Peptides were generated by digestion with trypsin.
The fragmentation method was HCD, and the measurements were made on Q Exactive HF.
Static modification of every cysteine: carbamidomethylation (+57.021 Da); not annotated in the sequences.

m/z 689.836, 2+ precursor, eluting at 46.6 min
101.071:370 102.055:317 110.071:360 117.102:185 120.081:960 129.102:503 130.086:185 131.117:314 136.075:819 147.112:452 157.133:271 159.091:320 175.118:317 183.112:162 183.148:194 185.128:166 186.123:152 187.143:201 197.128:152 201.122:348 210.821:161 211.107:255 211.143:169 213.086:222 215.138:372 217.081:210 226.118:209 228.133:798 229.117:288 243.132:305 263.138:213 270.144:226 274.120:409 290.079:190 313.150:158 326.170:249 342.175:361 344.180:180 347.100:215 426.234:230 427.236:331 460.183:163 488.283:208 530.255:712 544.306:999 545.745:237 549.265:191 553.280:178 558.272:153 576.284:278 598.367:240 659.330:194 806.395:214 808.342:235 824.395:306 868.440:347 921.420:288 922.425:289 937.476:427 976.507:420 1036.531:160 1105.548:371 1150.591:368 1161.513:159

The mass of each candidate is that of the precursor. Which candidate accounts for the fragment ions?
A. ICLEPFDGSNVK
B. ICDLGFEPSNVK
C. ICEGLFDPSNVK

C
In terms of matched b and y ions, the counts are 4 for A, 5 for B and 9 for C.

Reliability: 0.99
Peak labels:
102.055 → imm(E)
120.081 → imm(F)
129.102 → y1-H2O
130.086 → y1-NH3
147.112 → y1
274.120 → b2
347.100 → internal CEG
460.183 → b4
544.306 → y5
553.280 → y10²⁺
659.330 → y6
806.395 → y7
976.507 → y9
1105.548 → y10